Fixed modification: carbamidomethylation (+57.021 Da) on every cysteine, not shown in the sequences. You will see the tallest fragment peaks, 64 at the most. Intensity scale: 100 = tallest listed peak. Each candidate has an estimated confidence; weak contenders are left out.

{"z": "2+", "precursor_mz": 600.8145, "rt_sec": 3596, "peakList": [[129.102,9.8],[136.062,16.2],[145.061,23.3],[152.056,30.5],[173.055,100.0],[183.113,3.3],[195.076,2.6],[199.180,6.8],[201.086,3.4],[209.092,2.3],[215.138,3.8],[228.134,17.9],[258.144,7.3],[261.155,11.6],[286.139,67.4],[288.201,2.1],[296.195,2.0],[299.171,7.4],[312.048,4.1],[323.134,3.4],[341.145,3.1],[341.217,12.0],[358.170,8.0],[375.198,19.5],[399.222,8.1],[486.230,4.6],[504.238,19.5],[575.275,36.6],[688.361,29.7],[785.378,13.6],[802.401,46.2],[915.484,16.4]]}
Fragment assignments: b1 at 173.055; b2 at 286.139; y7 at 802.401; y5 at 575.275; y6 at 688.361; a1 at 145.061; y4 at 504.238; y3 at 375.198; internal-LN at 228.134; y8 at 915.484; y7-NH3 at 785.378; internal-LLN at 341.217; y2 at 261.155; y1-H2O at 129.102; b3 at 399.222; y3-NH3 at 358.170; internal-NLA at 299.171; a2 at 258.144; y4-H2O at 486.230; internal-AE at 201.086
Interpretation: (+43.01)-ELLNLAENNK
P(correct): 0.90
Other contenders: none
Backbone bonds with an ion: 8 of 9
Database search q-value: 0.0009
Protein match: Deoxyribonuclease TATDN1 (TATDN1, Q6P1N9)
Residues: 95-104
Species: Homo sapiens
Neutral mass: 1199.614 Da
Residues whose order the peaks leave open: N9-K10

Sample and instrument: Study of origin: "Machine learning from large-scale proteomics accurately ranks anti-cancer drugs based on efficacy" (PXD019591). The sample was obtained from Homo sapiens. Experimental condition: material: cancer cell line. For digestion, trypsin was used. MS used: Q Exactive Plus.